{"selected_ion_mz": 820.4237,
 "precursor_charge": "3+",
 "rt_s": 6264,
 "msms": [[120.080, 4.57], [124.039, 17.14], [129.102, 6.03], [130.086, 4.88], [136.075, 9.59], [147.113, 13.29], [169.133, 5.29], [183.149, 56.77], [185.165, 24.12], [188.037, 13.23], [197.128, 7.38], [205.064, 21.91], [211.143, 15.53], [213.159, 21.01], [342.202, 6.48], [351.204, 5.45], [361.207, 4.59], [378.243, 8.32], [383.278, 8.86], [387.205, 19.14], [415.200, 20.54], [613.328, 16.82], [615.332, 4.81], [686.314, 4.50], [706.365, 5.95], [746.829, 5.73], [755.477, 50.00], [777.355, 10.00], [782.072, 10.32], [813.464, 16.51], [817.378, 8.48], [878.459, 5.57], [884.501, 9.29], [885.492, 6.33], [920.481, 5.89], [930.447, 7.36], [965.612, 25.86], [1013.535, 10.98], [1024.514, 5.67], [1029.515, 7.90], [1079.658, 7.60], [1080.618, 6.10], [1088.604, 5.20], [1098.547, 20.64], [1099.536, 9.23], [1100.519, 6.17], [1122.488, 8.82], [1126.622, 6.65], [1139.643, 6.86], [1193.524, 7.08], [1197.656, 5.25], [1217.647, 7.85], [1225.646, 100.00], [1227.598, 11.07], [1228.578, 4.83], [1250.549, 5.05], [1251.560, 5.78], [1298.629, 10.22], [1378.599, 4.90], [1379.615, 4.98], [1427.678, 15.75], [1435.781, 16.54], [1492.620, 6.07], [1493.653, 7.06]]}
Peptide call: RIIYC[+57.0215]DEGDAGQNPLPVLSTIK
Confidence: 0.90
Modifications: carbamidomethylation on C5 | Elemental formula: C107H175N29O35S | Matched intensity: 14% | Bond coverage: 9 of 21 | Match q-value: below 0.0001 | Species: Rhizobium leguminosarum | Neutral mass: 2458.249 Da
Interpreted peaks: y(1)-18 at 129.102 | y(1)-17 at 130.086 | imm Y at 136.075 | y(1) at 147.113 | b(3) at 383.278 | b(5) at 706.365 | b(13)(2+) at 746.829 | b(20)(2+) at 1100.519 | b(9) at 1122.488 | b(10) at 1193.524 | b(11) at 1250.549 | b(11)+i at 1251.560 | b(12) at 1378.599 | y(14)-17 at 1435.781 | b(13) at 1492.620

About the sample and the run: The protease here was trypsin. The measurements used Orbitrap Exploris 480 as the mass spectrometer and HCD for fragmentation.